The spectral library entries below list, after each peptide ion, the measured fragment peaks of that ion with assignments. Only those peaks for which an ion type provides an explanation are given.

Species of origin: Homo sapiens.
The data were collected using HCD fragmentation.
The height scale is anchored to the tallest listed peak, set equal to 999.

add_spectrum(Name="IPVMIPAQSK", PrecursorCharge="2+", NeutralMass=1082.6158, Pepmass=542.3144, mz_array=[129.102, 130.086, 147.112, 169.133, 183.148, 197.128, 211.143, 217.138, 231.115, 234.144, 245.130, 297.153, 310.211, 328.168, 362.201, 413.255, 433.241, 441.252, 485.772, 512.281, 530.293, 643.378, 774.414, 873.478, 970.533], intensity_array=[138, 23, 56, 451, 149, 401, 224, 19, 42, 86, 21, 108, 53, 343, 38, 48, 27, 186, 424, 37, 999, 226, 621, 245, 53], annotation=["y1-H2O", "y1-NH3", "y1", "internal-PV-CO", "a2", "internal-PV", "b2", "internal-MI-CO", "internal-VM", "y2", "internal-MI", "internal-PAQ", "b3", "internal-PVM", "y3", "a4", "y4", "b4", "y9++", "y5-H2O", "y5", "y6", "y7", "y8", "y9"])
Estimated probability: 99%

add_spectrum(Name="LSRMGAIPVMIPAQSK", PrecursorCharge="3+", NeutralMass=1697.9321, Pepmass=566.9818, mz_array=[129.102, 147.112, 169.133, 197.128, 265.650, 297.156, 328.167, 344.193, 362.203, 384.187, 413.733, 433.237, 441.251, 463.266, 485.772, 512.281, 530.292, 588.325, 616.321, 625.368, 643.378, 701.410, 729.404, 774.416, 873.485, 897.525, 925.530, 970.537, 1028.578, 1056.566], intensity_array=[67, 22, 188, 205, 115, 139, 123, 28, 58, 53, 129, 62, 33, 33, 137, 68, 999, 58, 331, 29, 210, 277, 595, 392, 117, 26, 197, 156, 54, 199], annotation=["y1-H2O", "y1", "internal-PV-CO", "internal-PV", "y5++", "internal-PAQ", "internal-PVM", "y3-H2O", "y3", "internal-PAQS", "b8++", "y4", "internal-IPVM", "b9++", "y9++", "y5-H2O", "y5", "a6", "b6", "y6-H2O", "y6", "a7", "b7", "y7", "y8", "a9", "b9", "y9", "a10", "b10"])
Estimated probability: 99%

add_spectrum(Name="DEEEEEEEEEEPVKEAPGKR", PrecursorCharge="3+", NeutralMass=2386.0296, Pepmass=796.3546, mz_array=[102.055, 175.119, 197.129, 217.082, 227.067, 231.097, 241.082, 245.077, 259.092, 325.223, 356.105, 370.125, 374.119, 388.136, 457.289, 485.148, 491.298, 503.163, 517.176, 528.326, 546.810, 620.342, 657.367, 684.859, 749.384, 785.463, 804.900, 813.905, 869.423, 878.427, 933.942, 942.944, 943.445, 981.584, 998.470, 998.956, 1007.468, 1062.989, 1071.986, 1110.626, 1239.663], intensity_array=[355, 422, 63, 948, 77, 191, 690, 999, 737, 66, 164, 330, 284, 257, 340, 75, 177, 133, 104, 359, 69, 90, 257, 164, 222, 275, 116, 282, 149, 242, 164, 252, 339, 788, 109, 116, 248, 73, 154, 181, 117], annotation=["imm. E", "y1", "internal-PV", "a2", "b2-H2O", "internal-EE-CO", "internal-EE-H2O", "b2", "internal-EE", "internal-PVK", "b3-H2O", "internal-EEE-H2O", "b3", "internal-EEE", "y4", "b4-H2O", "y9++", "b4", "internal-EEEE", "y5", "y10-H2O++", "y11++", "y6", "y12++", "y13++", "y7", "y14-H2O++", "y14++", "y15-H2O++", "y15++", "y16-H2O++", "y16++", "y16++ 13C", "y9", "y17-H2O++", "y17-NH3++", "y17++", "y18-H2O++", "y18++", "y10", "y11"])
Estimated probability: 99%